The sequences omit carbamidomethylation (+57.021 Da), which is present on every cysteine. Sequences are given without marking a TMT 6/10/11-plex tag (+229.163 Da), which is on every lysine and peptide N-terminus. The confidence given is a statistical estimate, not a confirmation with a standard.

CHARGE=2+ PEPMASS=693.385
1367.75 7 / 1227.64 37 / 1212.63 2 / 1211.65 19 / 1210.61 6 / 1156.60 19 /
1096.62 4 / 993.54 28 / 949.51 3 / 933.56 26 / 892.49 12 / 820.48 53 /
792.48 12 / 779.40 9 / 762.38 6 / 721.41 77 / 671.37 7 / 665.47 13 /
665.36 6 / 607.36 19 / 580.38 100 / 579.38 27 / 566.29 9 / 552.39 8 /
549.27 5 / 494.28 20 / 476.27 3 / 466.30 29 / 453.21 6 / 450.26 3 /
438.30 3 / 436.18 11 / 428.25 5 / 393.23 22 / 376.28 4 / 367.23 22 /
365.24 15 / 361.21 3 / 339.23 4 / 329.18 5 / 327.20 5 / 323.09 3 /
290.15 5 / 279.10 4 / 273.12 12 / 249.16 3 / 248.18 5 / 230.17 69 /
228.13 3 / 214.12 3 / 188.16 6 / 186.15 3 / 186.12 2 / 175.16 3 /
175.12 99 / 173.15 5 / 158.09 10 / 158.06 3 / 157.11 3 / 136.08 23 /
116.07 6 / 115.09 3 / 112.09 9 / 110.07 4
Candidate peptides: {"YTLNVLYDR": "99%"}
PTMs: only the fixed ones; Molecular formula: C61[13C]4H101N14[15N]O18; Stretches of unproven order: none
Fragment assignments: y1 at 175.12, b4 at 721.41, cleaved tag at 230.17, b5 at 820.48, y8 at 993.54, b6 at 933.56, imm. Y at 136.08, b1 at 393.23, b2 at 494.28, b8 at 1211.65, b3 at 607.36, a1 at 365.24, a5 at 792.48, y7 at 892.49, y2-NH3 at 273.12, y3-NH3 at 436.18, y1-NH3 at 158.09, y6 at 779.40, y4 at 566.29, imm. R-NH3 at 112.09, y3 at 453.21, y5 at 665.36, y6-NH3 at 762.38, y2 at 290.15, internal LNV at 327.20, internal TLN at 329.18, internal TLNV at 428.25, y4-NH3 at 549.27, internal YD at 279.10, b7 at 1096.62, internal NV at 214.12, internal LN at 228.13, y1-H2O at 157.11, b2-H2O at 476.27, internal NV-CO at 186.12

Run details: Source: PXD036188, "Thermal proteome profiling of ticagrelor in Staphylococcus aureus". Species sampled: Staphylococcus aureus. Peptides were produced with trypsin as the protease. Mass spectrometer: Q Exactive.